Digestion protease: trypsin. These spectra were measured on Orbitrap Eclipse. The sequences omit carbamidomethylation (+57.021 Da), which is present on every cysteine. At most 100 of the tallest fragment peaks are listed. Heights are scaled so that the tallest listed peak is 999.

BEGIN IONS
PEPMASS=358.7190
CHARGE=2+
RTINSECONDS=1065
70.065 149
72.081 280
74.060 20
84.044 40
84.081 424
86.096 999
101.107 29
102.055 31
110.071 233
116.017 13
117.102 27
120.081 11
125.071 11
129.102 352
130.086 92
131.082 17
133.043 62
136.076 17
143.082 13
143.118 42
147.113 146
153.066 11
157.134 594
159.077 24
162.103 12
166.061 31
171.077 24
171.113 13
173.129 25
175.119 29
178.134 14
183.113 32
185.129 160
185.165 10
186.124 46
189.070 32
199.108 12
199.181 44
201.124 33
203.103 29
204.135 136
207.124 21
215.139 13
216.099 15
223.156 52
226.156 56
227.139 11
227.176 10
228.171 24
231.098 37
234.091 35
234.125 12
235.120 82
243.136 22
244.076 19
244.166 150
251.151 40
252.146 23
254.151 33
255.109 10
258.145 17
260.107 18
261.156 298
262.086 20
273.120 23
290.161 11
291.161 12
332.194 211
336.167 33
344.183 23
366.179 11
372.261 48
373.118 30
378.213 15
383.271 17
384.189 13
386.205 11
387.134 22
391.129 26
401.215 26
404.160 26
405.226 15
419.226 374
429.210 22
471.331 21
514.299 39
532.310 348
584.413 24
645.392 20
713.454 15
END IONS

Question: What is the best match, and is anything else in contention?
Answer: ALLSAGGK (confidence 99%)

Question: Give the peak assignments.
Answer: 86.096 Imm-L/I, 157.134 a2, 84.081 Imm-K-NH3, 419.226 y5, 129.102 y1-H2O, 532.310 y6, 261.156 y3, 332.194 y4, 185.129 b2, 147.113 y1, 204.135 y2, 130.086 y1-NH3, 186.124 y2-H2O, 199.181 internal LL-CO, 514.299 y6-H2O, 201.124 internal LS, 183.113 internal LS-H2O, 101.107 Imm-K, 401.215 y5-H2O, 173.129 internal LS-CO, 159.077 internal SA, 273.120 internal SAGG, 645.392 y7, 131.082 internal SA-CO, 258.145 y6-NH3++, 216.099 internal SAG, 227.176 internal LL

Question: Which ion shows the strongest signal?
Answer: The signal at m/z 86.096 corresponds to Imm-L/I, namely the immonium ion of leucine or isoleucine.

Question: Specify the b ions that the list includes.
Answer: b2.

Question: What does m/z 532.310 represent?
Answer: What appears at m/z 532.310 is y6, namely the last 6 residues (LSAGGK), charge 1+.